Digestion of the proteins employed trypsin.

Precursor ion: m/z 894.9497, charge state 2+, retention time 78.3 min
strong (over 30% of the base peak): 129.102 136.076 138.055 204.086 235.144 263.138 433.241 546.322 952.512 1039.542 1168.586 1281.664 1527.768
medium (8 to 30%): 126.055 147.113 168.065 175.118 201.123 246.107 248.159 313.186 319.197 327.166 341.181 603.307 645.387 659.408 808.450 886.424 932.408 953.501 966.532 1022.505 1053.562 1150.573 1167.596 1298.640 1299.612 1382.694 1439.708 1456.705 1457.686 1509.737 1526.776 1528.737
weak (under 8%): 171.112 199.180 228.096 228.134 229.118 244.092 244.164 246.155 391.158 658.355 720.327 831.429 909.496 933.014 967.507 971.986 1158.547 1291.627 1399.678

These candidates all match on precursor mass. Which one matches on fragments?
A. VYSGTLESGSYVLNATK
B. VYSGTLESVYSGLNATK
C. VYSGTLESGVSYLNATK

Candidate A. b and y ions matched in the spectrum: 14 for A, 12 for B and 12 for C.

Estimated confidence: 0.90
Peak assignments:
| m/z | ion |
|---|---|
| 235.144 | a2 |
| 136.076 | imm Y |
| 1168.586 | y11 |
| 1039.542 | y10 |
| 263.138 | b2 |
| 546.322 | y5 |
| 952.512 | y9 |
| 433.241 | y4 |
| 129.102 | y1-H2O |
| 1527.768 | y15+i |
| 1281.664 | y12 |
| 1526.776 | y15 |
| 147.113 | y1 |
| 248.159 | y2 |
| 1150.573 | y11-H2O |
| 319.197 | y3 |
| 246.107 | SGT internal |
| 808.450 | y7 |
| 886.424 | prec-NH3^2 |
| 1382.694 | y13 |
| 1022.505 | y10-NH3 |
| 645.387 | y6 |
| 603.307 | b6-H2O |
| 1509.737 | y15-NH3 |
| 228.096 | SGT-H2O internal |
| 228.134 | LN internal |